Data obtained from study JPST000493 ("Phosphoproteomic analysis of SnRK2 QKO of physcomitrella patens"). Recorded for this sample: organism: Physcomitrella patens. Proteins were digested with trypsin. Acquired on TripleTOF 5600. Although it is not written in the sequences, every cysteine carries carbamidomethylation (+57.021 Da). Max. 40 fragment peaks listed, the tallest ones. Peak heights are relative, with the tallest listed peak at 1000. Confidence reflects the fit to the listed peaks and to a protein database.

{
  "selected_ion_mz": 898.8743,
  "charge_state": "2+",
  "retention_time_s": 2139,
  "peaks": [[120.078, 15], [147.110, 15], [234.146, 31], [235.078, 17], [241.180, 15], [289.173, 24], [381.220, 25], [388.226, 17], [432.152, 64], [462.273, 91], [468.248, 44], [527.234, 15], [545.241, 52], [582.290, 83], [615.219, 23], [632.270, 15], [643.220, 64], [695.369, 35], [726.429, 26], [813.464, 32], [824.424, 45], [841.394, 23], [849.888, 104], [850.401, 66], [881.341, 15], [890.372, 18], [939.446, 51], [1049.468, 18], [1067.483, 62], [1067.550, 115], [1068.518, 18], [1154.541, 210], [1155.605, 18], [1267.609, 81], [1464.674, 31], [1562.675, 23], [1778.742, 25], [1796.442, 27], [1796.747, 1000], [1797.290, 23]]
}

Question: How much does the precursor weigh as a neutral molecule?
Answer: 1795.734 Da = 2 × (m/z − 1.00728).

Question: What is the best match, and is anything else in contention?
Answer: SM(ox)S(ph)QLSQDEINSFSK
Est. probability: 0.95
Lower-ranked matches: nothing close

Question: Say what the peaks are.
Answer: 1796.75 prec | 1154.54 y10 | 849.89 prec-H3PO4²⁺ | 582.29 y5 | 1267.61 y11 | 643.22 b5 | 432.15 b4-H3PO4 | 1067.48 y9 | 545.24 b5-H3PO4 | 939.45 y8 | 824.42 y7 | 468.25 y4 | 695.37 y6 | 1464.67 y13-H3PO4 | 234.15 y2 | 381.22 y3 | 1562.68 y13 | 890.37 prec-NH3²⁺ | 235.08 b2 | 120.08 imm F | 147.11 y1 | 632.27 b6-H3PO4